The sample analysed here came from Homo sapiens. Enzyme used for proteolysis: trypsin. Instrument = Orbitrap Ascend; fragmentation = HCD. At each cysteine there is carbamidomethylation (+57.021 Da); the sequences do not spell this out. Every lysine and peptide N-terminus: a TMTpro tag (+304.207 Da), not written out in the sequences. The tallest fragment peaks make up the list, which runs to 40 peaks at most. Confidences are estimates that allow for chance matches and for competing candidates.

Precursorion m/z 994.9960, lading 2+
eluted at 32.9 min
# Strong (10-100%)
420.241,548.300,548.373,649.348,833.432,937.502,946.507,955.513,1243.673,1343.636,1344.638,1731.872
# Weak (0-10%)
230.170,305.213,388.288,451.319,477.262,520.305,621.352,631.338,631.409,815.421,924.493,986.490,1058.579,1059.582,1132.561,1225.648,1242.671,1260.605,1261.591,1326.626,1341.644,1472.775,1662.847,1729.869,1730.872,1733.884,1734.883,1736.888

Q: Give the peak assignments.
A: {"y1": 451.32, "y2": 548.37, "b1": 420.24, "b2": 477.26, "b3": 548.30, "b4": 649.35, "b6": 833.43, "b10": 1260.61, "y3-H3PO4": 631.41, "y7-H3PO4": 1058.58, "y9-H3PO4": 1242.67, "b4-H2O": 631.34, "b6-H2O": 815.42, "b11-H3PO4": 1343.64, "a3": 520.31, "a4": 621.35, "precursor-NH3++": 986.49, "cleaved tag": 305.21, "y7-H3PO4 iso1": 1059.58}

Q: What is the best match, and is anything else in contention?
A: DGATPSPSNET(+79.97)PK, firm

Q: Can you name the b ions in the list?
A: b1, b2, b3, b4, b6 and b10.